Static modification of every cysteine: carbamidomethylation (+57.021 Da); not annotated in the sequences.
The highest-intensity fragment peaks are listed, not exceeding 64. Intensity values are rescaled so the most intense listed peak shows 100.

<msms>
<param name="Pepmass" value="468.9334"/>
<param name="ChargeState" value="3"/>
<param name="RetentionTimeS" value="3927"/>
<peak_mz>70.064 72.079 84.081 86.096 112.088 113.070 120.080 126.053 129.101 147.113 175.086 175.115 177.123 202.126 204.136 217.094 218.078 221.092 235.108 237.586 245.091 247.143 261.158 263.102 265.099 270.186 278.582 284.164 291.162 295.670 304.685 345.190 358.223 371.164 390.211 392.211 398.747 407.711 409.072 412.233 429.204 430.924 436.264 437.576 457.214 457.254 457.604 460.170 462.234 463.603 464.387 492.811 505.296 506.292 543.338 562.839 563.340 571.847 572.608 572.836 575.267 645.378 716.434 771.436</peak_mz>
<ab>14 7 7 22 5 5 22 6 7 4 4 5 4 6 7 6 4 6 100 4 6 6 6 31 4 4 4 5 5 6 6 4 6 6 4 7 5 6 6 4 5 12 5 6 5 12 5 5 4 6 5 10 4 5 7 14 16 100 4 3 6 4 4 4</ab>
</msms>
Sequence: DFGTLRPILTSGK (0.99)
Mods: none | Elemental formula: C63H105N17O19 | Calculated monoisotopic mass: 1403.7773 Da | Precursor error: +0.8 ppm | Intensity explained: 65% | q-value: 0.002 | Protein match: DUF4013 domain-containing protein (HFX_2876, I3R8I6) | Species: Haloferax mediterranei | Precursor neutral mass: 1403.778 Da | Cleavage: one end was not made by the enzyme | Order taken from the database: P7-I8
Identified fragments: 70.06 is Imm-P | 84.08 is Imm-K-NH3 | 86.10 is Imm-L/I | 112.09 is Imm-R-NH3 | 120.08 is Imm-F | 129.10 is y1-H2O | 147.11 is y1 | 204.14 is y2 | 235.11 is a2 | 245.09 is b2-H2O | 263.10 is b2 | 291.16 is y3 | 358.22 is y7^2 | 392.21 is y4 | 436.26 is y8^2 | 492.81 is y9^2 | 505.30 is y5 | 543.34 is y10^2 | 562.84 is y11-H2O^2 | 563.34 is y11-NH3^2 | 571.85 is y11^2 | 645.38 is y12^2

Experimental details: This sample is of Haloferax mediterranei ATCC 33500 origin. Recorded for this sample: strain: R-4 (ATCC 33500); material: membrane fraction (detergent micelles); genotype: wild type; treatment: anaerobic with 50 mM nitrate (denitrifying); time: 6 days anaerobic incubation; medium: 20% salt water with 0.5% yeast extract; extract: Triton X-100 solubilised membrane proteins; method: reversed-phase peptide LC, positive ESI QTOF, Auto MS/MS. Proteolysis was carried out with trypsin. The experiment used CID for fragmentation.